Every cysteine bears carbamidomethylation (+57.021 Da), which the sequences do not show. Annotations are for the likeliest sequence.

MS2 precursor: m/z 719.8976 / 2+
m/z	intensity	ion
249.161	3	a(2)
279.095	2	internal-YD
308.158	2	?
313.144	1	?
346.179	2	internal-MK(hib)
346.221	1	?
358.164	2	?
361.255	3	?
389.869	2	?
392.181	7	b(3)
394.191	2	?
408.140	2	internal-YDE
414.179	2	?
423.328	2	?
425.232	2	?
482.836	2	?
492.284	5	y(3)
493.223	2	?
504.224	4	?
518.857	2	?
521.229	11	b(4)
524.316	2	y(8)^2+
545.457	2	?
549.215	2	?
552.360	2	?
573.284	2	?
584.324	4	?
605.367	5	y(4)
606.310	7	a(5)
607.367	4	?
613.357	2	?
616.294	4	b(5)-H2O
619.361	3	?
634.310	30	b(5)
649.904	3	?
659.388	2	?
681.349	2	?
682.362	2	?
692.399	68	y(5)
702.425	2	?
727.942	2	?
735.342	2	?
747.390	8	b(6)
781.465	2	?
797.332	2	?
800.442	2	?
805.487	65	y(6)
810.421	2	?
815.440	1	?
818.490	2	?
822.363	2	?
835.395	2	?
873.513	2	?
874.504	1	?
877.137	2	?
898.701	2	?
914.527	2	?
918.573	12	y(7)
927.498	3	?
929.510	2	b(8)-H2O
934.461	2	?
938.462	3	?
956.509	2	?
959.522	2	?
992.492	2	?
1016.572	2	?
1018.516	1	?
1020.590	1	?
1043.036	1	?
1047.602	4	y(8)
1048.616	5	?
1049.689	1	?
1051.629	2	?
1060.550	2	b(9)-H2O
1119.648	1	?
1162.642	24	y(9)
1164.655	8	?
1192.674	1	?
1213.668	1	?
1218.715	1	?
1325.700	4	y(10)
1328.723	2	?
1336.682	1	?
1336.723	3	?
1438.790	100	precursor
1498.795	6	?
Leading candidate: LYDEIISLMK(hib)K [likely, 75%]; else LYDEIISLMKK(hib) [unlikely, 15%]
Localization is not certain.

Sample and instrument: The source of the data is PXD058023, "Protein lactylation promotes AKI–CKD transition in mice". The sample under study is from Mus musculus. Conditions of this sample: material: kidney. The sample was digested using trypsin. The instrument was timsTOF Pro. Where isotope peaks gave a fragment's charge, it was converted to its singly charged m/z.